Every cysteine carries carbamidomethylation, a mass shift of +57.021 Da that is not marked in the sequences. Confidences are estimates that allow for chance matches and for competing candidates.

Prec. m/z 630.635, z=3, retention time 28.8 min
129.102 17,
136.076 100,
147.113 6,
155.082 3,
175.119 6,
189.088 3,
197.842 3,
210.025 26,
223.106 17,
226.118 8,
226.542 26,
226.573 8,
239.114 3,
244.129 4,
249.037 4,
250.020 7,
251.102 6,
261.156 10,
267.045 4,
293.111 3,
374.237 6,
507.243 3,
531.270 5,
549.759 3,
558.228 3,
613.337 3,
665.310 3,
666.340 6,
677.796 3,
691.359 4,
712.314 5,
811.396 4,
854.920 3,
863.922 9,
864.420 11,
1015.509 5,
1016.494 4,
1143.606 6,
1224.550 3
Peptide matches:
  YSEETHKSYVYELNK: near certain, 99%
PTMs: none
Chemical formula: C85H124N20O29
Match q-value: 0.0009
Protein match: ABC transporter permease (CBS1_04830, A0ABX5QRX3)
Measured neutral mass: 1888.883 Da
Order taken from the database: T5-H6, S8-V10, Y11-E12
Peak assignments: 129.102 -> y1-18; 136.076 -> imm(Y); 147.113 -> y1; 223.106 -> a2; 239.114 -> TH internal; 244.129 -> y2-17; 251.102 -> b2; 261.156 -> y2; 293.111 -> YE internal; 374.237 -> y3; 666.340 -> y5; 691.359 -> y11(2+); 811.396 -> y13-18(2+); 854.920 -> y14-18(2+); 863.922 -> y14(2+); 864.420 -> y14(2+) 13C; 1015.509 -> y8; 1143.606 -> y9; 1224.550 -> b10

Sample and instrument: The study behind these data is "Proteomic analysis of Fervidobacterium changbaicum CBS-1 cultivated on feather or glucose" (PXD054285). The sample derives from Fervidobacterium changbaicum. The sample: strain: CBS-1; genome: CP026721. Protein digestion was performed with trypsin. Instrument used: Orbitrap Exploris 480.